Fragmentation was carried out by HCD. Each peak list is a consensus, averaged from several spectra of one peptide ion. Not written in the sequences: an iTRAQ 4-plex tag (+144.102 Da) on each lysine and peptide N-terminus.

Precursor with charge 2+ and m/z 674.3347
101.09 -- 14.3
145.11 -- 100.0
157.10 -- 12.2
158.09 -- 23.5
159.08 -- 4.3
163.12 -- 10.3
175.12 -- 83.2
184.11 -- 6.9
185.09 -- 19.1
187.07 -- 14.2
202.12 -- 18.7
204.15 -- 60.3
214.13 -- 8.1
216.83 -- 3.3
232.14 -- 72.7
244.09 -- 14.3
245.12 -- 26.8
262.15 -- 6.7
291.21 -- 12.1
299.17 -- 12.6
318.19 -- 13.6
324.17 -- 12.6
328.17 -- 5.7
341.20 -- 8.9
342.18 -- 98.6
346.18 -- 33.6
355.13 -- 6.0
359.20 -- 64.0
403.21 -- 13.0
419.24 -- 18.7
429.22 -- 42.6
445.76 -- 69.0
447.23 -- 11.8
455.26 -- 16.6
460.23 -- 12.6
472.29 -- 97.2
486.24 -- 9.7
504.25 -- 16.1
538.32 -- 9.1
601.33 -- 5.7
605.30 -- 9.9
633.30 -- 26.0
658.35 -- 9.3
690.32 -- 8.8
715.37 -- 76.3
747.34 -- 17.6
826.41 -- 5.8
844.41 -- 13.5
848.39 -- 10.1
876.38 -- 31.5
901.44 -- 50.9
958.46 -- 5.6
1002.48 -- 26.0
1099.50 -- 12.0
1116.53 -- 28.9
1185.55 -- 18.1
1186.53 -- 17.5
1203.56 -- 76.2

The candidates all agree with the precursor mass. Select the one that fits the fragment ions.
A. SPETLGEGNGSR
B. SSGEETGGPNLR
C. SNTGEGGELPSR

Candidate C: SNTGEGGELPSR. Number of matched b and y ions: 4 for A, 3 for B and 19 for C.

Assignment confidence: confident, 99%
Identified fragments:
* 145.11 = cleaved tag
* 157.10 = PS-CO internal
* 158.09 = y1-NH3
* 159.08 = TG internal
* 175.12 = y1
* 185.09 = PS internal
* 187.07 = GE internal
* 204.15 = a1
* 232.14 = b1
* 244.09 = GEG internal
* 245.12 = y2-NH3
* 262.15 = y2
* 318.19 = a2
* 328.17 = b2-H2O
* 341.20 = y3-H2O
* 342.18 = y3-NH3
* 346.18 = b2
* 359.20 = y3
* 419.24 = a3
* 429.22 = b3-H2O
* 447.23 = b3
* 455.26 = y4-NH3
* 472.29 = y4
* 486.24 = b4-H2O
* 504.25 = b4
* 601.33 = y5
* 605.30 = a5
* 633.30 = b5
* 658.35 = y6
* 690.32 = b6
* 715.37 = y7
* 747.34 = b7
* 826.41 = y8-H2O
* 844.41 = y8
* 848.39 = a8
* 876.38 = b8
* 901.44 = y9
* 1002.48 = y10
* 1099.50 = y11-NH3
* 1116.53 = y11